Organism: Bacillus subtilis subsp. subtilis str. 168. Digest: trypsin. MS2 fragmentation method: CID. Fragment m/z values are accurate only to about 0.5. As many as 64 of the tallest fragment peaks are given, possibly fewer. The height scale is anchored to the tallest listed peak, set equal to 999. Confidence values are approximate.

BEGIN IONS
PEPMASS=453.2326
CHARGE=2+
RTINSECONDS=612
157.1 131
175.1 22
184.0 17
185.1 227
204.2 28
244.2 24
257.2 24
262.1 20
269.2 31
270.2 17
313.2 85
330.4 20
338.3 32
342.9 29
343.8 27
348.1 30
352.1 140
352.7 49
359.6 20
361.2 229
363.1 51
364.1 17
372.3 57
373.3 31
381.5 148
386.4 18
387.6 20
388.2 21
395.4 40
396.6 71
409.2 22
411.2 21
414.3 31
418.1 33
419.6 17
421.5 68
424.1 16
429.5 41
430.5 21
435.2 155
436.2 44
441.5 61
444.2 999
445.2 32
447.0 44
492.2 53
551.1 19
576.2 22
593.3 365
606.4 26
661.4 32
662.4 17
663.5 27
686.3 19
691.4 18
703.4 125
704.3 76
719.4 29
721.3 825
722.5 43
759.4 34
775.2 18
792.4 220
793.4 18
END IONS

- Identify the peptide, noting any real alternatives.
  IAQTETDK [99%]

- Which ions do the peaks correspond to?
  y2 (262.1), y4 (492.2), y5 (593.3), y6 (721.3), y6²⁺ (361.2), y7 (792.4), b2 (185.1), b3 (313.2), b4 (414.3), b7 (759.4), y2-H2O (244.2), y6-H2O (703.4), y6-H2O²⁺ (352.1), a2 (157.1), parent-H2O²⁺ (444.2), y6 iso1 (722.5), y7 iso1 (793.4)

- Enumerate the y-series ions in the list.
  y2, y4, y5, y6 and y7.

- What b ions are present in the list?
  b2, b3, b4 and b7.